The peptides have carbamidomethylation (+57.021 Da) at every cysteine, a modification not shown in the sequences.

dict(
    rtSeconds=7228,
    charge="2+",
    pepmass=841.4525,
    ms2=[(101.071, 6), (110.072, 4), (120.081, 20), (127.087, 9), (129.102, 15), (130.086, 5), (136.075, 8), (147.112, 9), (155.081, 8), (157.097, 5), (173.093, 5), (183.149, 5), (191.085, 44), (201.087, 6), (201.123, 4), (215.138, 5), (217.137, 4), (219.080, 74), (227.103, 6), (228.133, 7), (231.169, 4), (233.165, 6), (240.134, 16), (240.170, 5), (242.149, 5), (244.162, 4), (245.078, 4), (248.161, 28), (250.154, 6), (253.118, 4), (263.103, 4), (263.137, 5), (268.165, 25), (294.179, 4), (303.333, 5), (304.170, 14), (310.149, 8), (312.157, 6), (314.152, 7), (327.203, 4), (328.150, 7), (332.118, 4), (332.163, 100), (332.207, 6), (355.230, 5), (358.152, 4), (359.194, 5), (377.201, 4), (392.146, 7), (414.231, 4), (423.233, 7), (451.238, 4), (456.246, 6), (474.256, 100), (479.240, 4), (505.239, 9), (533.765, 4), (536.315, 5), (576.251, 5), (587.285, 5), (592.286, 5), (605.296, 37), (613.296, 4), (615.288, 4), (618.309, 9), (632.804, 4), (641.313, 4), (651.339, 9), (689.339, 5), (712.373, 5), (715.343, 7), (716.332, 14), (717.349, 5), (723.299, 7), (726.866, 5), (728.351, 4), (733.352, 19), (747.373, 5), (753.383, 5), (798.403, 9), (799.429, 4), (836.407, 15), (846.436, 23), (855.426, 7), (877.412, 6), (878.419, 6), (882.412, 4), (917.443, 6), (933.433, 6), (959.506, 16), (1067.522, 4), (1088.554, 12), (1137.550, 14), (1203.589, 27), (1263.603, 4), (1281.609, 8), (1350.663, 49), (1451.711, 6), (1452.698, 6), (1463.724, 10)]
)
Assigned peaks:
y2 +VL: 231.17
b2 +AT: 173.09
b3 +H: 310.15
b4 +I: 423.23
b5 +L: 536.32
b6 +D: 651.34
b7 +F: 798.40
b8 +G: 855.43
b11++ +PGG: 533.77
b12 +A: 1137.55
b14 +SG: 1281.61
b14++: 641.31
b16 +LG: 1451.71
b2-H2O: 155.08
b14-H2O: 1263.60
b16-H2O++: 717.35
imm(H): 110.07
imm(F): 120.08
Peptide matches:
* ATHILDFGPGGASGLGVL - probable
Precursor error: +4.1 ppm | Observed mass: 1680.890 Da | Specificity: one end was not made by the enzyme | Order not shown by the fragments: A1-T2, P9-G11, S13-G14, L15-G16, V17-L18

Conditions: Digestion was done with trypsin. The experiment used HCD for fragmentation.